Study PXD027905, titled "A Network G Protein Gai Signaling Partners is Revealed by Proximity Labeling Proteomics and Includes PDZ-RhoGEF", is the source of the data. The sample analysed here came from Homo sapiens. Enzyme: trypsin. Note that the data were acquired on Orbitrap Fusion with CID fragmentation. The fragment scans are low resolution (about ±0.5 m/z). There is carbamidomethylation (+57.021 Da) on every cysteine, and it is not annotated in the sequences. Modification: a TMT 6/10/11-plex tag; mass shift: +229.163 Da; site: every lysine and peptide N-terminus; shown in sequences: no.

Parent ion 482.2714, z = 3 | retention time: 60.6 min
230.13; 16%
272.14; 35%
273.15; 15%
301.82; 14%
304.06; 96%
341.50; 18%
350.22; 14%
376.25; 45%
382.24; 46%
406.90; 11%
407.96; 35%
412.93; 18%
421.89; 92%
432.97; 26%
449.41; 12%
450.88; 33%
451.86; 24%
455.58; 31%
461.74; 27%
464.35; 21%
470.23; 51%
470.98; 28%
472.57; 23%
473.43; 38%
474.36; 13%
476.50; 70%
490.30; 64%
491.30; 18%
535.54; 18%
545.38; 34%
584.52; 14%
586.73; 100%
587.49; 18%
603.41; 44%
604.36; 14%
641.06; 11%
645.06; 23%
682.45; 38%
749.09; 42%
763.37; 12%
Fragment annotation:
y1: 376.25
y2: 490.30
y3: 603.41
y4: 763.37
y4 2+: 382.24
y5 2+: 450.88
b3: 545.38
b4: 682.45
b5 2+: 421.89
b7 2+: 535.54
b5-H2O 2+: 412.93
prec-H2O 3+: 476.50
y2 isotope: 491.30
y3 isotope: 604.36
Peptide call: TVDHCLNK
ID confidence: secure, 99%
Other contenders: none
PTMs: only the fixed ones | Molecular formula: C56[13C]8H107N15[15N]2O18S | Precursor error: +1.0 ppm | Bonds covered: 5 of 7 | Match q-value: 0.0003 | Protein: Nucleolar pre-ribosomal-associated protein 1 (URB1, O60287) | Protein positions: 469-476 | Taxon: Homo sapiens